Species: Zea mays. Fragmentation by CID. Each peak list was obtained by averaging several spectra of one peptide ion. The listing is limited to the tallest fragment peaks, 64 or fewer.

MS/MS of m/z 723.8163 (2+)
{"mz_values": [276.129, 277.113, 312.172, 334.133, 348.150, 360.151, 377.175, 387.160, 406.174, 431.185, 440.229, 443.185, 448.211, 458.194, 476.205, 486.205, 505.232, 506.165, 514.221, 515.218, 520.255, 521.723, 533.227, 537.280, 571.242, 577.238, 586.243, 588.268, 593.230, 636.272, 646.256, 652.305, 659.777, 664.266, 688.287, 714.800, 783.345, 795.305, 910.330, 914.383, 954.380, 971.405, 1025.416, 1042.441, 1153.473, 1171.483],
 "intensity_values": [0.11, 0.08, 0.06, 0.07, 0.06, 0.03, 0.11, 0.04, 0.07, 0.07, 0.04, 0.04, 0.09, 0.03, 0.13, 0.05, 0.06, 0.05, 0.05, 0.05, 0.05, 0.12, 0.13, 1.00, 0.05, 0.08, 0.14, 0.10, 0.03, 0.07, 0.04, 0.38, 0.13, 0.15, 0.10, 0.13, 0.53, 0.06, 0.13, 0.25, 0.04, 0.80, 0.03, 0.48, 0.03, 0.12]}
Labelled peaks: 312.172 = y2 +HR | 440.229 = y3 +Q | 537.280 = y4 +P | 652.305 = y5 +D | 783.345 = y6 +M | 914.383 = y7 +M | 971.405 = y8 +G | 486.205 = y8^2+ | 1042.441 = y9 +A | 521.723 = y9^2+ | 1171.483 = y10 +E | 586.243 = y10^2+ | 659.777 = y11^2+ +F | 688.287 = y12^2+ +G | 276.129 = b3 +AGF | 476.205 = b5 +EA | 533.227 = b6 +G | 664.266 = b7 +M | 795.305 = b8 +M | 910.330 = b9 +D | 520.255 = y4-NH3 | 954.380 = y8-NH3 | 1025.416 = y9-NH3 | 1153.473 = y10-H2O | 577.238 = y10-H2O^2+ | 387.160 = b4-H2O | 458.194 = b5-H2O | 515.218 = b6-H2O | 646.256 = b7-H2O | 448.211 = a5 | 505.232 = a6 | 636.272 = a7 | 714.800 = p-H2O^2+ | 277.113 = internal FE | 334.133 = internal GFE | 348.150 = internal FEA
Leading candidate: AGFEAGMMDPQHR
Estimated confidence: 99%
Calculated mass: 1445.6180 Da | Matched intensity: 91% | Cleavages seen: 11 of 12